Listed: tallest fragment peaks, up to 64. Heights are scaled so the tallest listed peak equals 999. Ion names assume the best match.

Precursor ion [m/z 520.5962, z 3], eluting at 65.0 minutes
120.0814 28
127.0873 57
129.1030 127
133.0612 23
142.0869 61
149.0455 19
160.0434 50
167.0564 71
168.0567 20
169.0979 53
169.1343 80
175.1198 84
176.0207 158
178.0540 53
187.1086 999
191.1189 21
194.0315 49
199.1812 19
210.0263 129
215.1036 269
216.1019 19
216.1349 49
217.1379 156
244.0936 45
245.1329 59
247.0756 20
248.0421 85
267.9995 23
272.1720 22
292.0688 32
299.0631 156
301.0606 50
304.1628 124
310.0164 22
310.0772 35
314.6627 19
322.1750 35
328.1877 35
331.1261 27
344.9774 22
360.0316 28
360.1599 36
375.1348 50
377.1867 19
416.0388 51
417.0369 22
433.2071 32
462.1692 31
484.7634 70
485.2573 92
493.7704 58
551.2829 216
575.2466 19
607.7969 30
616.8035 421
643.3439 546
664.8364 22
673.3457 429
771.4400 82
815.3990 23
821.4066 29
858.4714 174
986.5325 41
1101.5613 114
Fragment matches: 175.1198 (y1) | 304.1628 (y2) | 433.2071 (y3) | 643.3439 (y5) | 322.1750 (y5^2) | 771.4400 (y6) | 858.4714 (y7) | 986.5325 (y8) | 493.7704 (y8^2) | 1101.5613 (y9) | 551.2829 (y9^2) | 616.8035 (y10^2) | 673.3457 (y11^2) | 215.1036 (b2) | 328.1877 (b3) | 484.7634 (y8-H2O^2) | 485.2573 (y8-NH3^2) | 607.7969 (y10-H2O^2) | 664.8364 (y11-NH3^2) | 187.1086 (a2) | 216.1349 (int SK) | 217.1379 (int IM-CO) | 244.0936 (int DQ) | 245.1329 (int IM) | 247.0756 (int MD) | 331.1261 (int DQS) | 360.1599 (int IMD) | 375.1348 (int MDQ) | 462.1692 (int MDQS)
Proposed peptide: DVIMDQSKPIEER (near certain, 99%)
PTMs: none; Monoisotopic mass: 1558.7661 Da; Mass error: +0.4 ppm; Intensity explained: 72%; Cleavages seen: 10 of 12; Precursor neutral mass: 1558.767 Da; Stretches of unproven order: D1-V2, P9-I10

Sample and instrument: The protease here was trypsin. For these measurements the instrument was Q Exactive.